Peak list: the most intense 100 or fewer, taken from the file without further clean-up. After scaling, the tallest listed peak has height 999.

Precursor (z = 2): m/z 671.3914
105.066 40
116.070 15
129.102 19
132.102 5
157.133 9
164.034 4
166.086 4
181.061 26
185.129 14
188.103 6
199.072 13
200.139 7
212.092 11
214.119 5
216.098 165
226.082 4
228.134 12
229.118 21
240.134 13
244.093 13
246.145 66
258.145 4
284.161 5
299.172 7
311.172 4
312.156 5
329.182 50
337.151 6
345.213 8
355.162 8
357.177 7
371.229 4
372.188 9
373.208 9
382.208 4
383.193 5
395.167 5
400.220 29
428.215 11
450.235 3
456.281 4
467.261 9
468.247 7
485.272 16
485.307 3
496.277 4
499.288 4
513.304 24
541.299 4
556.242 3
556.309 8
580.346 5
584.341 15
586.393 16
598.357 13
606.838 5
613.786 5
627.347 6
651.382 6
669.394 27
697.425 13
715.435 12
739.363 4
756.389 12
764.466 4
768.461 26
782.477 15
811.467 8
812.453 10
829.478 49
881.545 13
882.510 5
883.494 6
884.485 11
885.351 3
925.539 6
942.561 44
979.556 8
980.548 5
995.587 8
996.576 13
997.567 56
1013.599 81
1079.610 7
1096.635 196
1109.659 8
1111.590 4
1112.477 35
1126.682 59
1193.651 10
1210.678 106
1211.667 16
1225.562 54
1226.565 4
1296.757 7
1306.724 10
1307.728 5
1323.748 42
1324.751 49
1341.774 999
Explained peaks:
132.102 y(1)
246.145 y(2)
345.213 y(3)
586.393 y(5)
715.435 y(6)
829.478 y(7)
942.561 y(8)
1013.599 y(9)
1126.682 y(10)
216.098 b(2)
329.182 b(3)
400.220 b(4)
513.304 b(5)
627.347 b(6)
756.389 b(7)
884.485 b(8)
997.567 b(9)
499.288 b(9)++
1096.635 b(10)
1210.678 b(11)
228.134 y(2)-H2O
229.118 y(2)-NH3
697.425 y(6)-H2O
811.467 y(7)-H2O
812.453 y(7)-NH3
925.539 y(8)-NH3
995.587 y(9)-H2O
996.576 y(9)-NH3
1109.659 y(10)-NH3
199.072 b(2)-NH3
311.172 b(3)-H2O
312.156 b(3)-NH3
382.208 b(4)-H2O
383.193 b(4)-NH3
496.277 b(5)-NH3
739.363 b(7)-NH3
979.556 b(9)-H2O
1079.610 b(10)-NH3
1193.651 b(11)-NH3
188.103 a(2)
485.307 a(5)
1341.774 precursor
157.133 internal IA-CO
185.129 internal IA
214.119 internal VN
226.082 internal NE-H2O
240.134 internal EK-H2O
244.093 internal NE
258.145 internal EK
299.172 internal ALN
357.177 internal LNE
371.229 internal EKL
372.188 internal NEK
428.215 internal ALNE
485.272 internal LNEK
Call: SQIALNEKLVNL
Conf.: confident
PTMs: none; Molecular formula: C59H104N16O19; Calculated monoisotopic mass: 1340.7664 Da; Share of listed intensity explained: 80%; Protein's organism: Homo sapiens; Observed mass: 1340.768 Da; Order not fixed by the main ion series: S1-Q2

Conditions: The sample under study is from Homo sapiens. Conditions of this sample: run type: fraction series; strain: SK-N-MC expressing HLA-A*02:01; material: cells; health: Ewing sarcoma; treatment: untreated; extract: HLA class I peptides (bb7.2 immunoprecipitation); fraction: 5. Enzyme: none (no digestion step). Source instrument: Orbitrap Fusion.